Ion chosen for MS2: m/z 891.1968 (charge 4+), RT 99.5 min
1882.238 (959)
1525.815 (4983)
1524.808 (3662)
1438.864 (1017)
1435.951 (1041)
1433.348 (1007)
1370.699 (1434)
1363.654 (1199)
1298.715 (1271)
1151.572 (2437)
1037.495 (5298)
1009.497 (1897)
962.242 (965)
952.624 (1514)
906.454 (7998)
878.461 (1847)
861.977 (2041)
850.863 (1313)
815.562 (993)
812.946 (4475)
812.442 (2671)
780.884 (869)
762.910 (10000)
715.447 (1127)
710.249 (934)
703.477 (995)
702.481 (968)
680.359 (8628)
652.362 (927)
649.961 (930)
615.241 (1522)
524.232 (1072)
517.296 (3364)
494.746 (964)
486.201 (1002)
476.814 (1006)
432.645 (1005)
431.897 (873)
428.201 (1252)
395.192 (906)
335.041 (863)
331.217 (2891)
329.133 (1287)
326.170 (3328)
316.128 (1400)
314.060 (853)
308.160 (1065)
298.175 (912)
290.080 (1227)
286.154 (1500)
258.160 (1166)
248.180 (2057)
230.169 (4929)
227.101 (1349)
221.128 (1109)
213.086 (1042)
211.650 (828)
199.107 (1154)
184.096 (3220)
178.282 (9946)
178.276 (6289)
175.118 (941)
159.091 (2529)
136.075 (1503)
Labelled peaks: 175.118 y1, 702.481 y4, 815.562 y5, 952.624 y6, 476.814 y6^2, 1298.715 y9, 1524.808 y11, 762.910 y11^2, 812.442 y12^2, 861.977 y13^2, 331.217 b1, 517.296 b2, 680.359 b3, 906.454 b5, 1037.495 b6, 652.362 a3, 878.461 a5, 1009.497 a6, 199.107 internal PE-CO, 227.101 internal PE, 258.160 internal WV-CO, 286.154 internal WV, 290.080 internal C(+57.02)E, 298.175 internal PK(+100.02)-CO, 316.128 internal EW, 326.170 internal PK(+100.02), 486.201 internal PK(+100.02)C(+57.02), 615.241 internal PK(+100.02)C(+57.02)E, 710.249 internal PEGC(+57.02)EH, 136.075 Imm-Y, 159.091 Imm-W, 230.169 whole tag, 812.946 y12^2 M+1, 1525.815 y11 M+1
Leading candidate: (+229.16)-TWYPEMPK(+100.02)C(+57.02)EWVVPEGC(+57.02)EHILK(+229.16)GR selected as M+2
Match probability: 90%
Other possibilities: none close
PTMs: a TMT 6/10/11-plex tag on the N-terminus, succinylation on K8, carbamidomethylation on C9, carbamidomethylation on C17 and a TMT 6/10/11-plex tag on K22; Calculated mass: 3558.7504 Da; Explained intensity: 65%; Backbone bonds with an ion: 13 of 23; Neutral mass: 3560.758 Da (M+2 peak); Stretches of unproven order: P4-E5, P7-W11, P14-E15, G16-E18, L21-G23

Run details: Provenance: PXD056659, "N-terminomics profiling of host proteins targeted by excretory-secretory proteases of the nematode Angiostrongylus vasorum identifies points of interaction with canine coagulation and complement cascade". The study covers Canis lupus familiaris and Angiostrongylus vasorum. The sample: material: plasma (citrate); health: healthy; tmt channels: Angiostrongylus vasorum ESP-treated and PBS control, 5 dogs each; extract: post-polymer N-terminal peptides (TAILS). Protease for the digest: trypsin. MS instrument: Orbitrap Fusion Lumos | fragmentation: HCD.